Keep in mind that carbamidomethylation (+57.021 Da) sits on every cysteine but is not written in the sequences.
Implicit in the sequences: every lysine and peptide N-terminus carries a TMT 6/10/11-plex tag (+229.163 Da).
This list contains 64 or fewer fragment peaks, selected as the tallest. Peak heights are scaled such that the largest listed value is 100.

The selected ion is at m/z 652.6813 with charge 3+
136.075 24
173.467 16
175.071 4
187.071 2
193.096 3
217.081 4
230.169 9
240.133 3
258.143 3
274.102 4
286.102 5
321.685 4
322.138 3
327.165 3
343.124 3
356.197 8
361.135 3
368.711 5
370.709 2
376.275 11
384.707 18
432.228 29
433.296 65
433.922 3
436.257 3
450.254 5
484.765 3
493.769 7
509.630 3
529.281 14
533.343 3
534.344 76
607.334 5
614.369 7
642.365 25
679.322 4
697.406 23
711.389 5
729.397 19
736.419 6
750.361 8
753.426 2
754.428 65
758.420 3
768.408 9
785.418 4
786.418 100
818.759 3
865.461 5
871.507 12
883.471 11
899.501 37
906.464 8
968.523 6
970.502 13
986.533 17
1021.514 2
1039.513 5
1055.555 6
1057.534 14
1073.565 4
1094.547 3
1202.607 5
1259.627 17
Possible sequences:
- SDPLSGISSEGYTGK [99%]
PTMs: only the fixed ones; Explained intensity: 83%; Bond coverage: 13 of 14; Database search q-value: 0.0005; Taxon: Chaetomium thermophilum
Interpreted peaks: 376.275 -> y(1), 433.296 -> y(2), 534.344 -> y(3), 697.406 -> y(4), 754.428 -> y(5), 883.471 -> y(6), 970.502 -> y(7), 1057.534 -> y(8), 432.228 -> b(2), 529.281 -> b(3), 642.365 -> b(4), 729.397 -> b(5), 786.418 -> b(6), 899.501 -> b(7), 986.533 -> b(8), 1073.565 -> b(9), 1202.607 -> b(10), 1259.627 -> b(11), 736.419 -> y(5)-18, 368.711 -> y(5)-18^2, 865.461 -> y(6)-18, 711.389 -> b(5)-18, 768.408 -> b(6)-18, 968.523 -> b(8)-18, 1055.555 -> b(9)-18, 614.369 -> a(4), 758.420 -> a(6), 871.507 -> a(7), 175.071 -> int(SS), 187.071 -> int(EG), 217.081 -> int(SE), 240.133 -> int(LSG-18), 258.143 -> int(LSG), 274.102 -> int(SEG), 322.138 -> int(GYT), 361.135 -> int(SSEG), 136.075 -> imm(Y), 230.169 -> cleaved tag

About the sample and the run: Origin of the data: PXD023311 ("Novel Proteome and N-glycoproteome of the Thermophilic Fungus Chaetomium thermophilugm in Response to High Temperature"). Taxonomy: Thermochaetoides thermophila. Conditions of this sample: strain: CGMCC 3.17990; material: mycelium; medium: CCM medium; time: 3 days growth; temperature: 30, 50 and 55 °C mixed in one TMT set; fraction: 16. enzyme=trypsin. Acquisition details: instrument Q Exactive Plus, fragmentation HCD.